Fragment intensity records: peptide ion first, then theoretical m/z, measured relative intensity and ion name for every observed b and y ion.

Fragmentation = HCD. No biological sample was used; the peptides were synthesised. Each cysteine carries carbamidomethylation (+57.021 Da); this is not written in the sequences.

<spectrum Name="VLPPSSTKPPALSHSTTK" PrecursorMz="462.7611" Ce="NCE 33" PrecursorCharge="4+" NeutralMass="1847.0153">
<moz>147.11 213.16 248.16 346.86 349.21 387.21 436.24 471.26 481.26 513.61 519.78 545.96 573.30 583.83 660.33 677.87 721.39 769.91 773.42 844.45 941.51 1038.56</moz>
<h>52 51 20 25 12 4 26 50 4 50 87 96 21 5 38 12 31 31 31 23 63 100</h>
<ion>"y1" "b2" "y2" "y10^3" "y3" "y7^2" "y4" "y9^2" "y14^3" "y15^3" "y10^2" "y16^3" "y5" "y11^2" "y6" "y13^2" "y14^2" "y15^2" "y7" "y8" "y9" "y10"</ion>
</spectrum>

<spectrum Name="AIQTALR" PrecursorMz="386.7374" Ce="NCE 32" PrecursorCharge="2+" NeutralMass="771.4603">
<moz>175.12 185.13 288.20 313.19 359.24 460.29 588.35</moz>
<h>86 27 8 5 16 48 100</h>
<ion>"y1" "b2" "y2" "b3" "y3" "y4" "y5"</ion>
</spectrum>

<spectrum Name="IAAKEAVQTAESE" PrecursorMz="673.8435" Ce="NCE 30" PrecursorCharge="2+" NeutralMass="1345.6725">
<moz>148.06 185.13 235.09 256.17 364.14 384.26 406.24 435.17 456.76 492.28 513.30 536.22 556.80 584.34 600.32 664.28 683.41 763.35 811.47 912.51 983.55 1091.52 1112.59 1162.56 1233.60</moz>
<h>31 24 100 2 18 5 14 6 22 10 9 10 7 19 6 10 42 3 26 17 20 3 25 7 3</h>
<ion>"y1" "b2" "y2" "b3" "y3" "b4" "b8^2" "y4" "b9^2" "b10^2" "b5" "y5" "b11^2" "b6" "b12^2" "y6" "b7" "y7" "b8" "b9" "b10" "y10" "b11" "y11" "y12"</ion>
</spectrum>